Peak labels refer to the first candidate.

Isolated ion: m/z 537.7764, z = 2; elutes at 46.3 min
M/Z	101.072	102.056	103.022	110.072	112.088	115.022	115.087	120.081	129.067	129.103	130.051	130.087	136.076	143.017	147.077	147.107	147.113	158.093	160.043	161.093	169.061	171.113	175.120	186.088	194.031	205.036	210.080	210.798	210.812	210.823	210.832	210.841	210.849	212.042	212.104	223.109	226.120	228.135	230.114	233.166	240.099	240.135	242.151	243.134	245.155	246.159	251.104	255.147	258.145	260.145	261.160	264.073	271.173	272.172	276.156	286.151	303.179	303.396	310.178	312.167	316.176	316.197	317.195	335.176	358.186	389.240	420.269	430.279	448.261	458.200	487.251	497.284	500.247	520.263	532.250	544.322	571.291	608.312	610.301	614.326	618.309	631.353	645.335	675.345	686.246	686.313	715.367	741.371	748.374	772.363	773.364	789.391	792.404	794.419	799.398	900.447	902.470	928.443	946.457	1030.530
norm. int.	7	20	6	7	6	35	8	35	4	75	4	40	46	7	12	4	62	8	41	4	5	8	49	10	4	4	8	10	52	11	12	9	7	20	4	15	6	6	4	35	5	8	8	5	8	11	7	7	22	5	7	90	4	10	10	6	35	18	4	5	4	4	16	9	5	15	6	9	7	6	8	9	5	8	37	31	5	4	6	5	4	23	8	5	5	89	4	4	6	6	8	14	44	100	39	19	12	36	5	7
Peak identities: y1 = 147.113; y2 = 276.156; y3 = 389.240; y8 = 946.457; b2 = 258.145; b4 = 500.247; b6 = 686.313; b7 = 799.398; b8 = 928.443; y1-H2O = 129.103; y1-NH3 = 130.087; b2-H2O = 240.135; a8 = 900.447; Imm-Q = 101.072; Imm-E = 102.056
Interpretation: KENQDALEK
Chance of being right: 98%
Formula: C44H75N13O18
Calculated monoisotopic mass: 1073.5353 Da
Explained intensity: 28%
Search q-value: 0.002
Specificity: one end was not made by the enzyme
Order not shown by the fragments: N3-Q4, D5-A6

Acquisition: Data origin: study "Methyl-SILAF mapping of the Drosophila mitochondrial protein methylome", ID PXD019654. Biological source: Drosophila melanogaster. The enzyme used for digestion was trypsin. The data were collected using HCD fragmentation.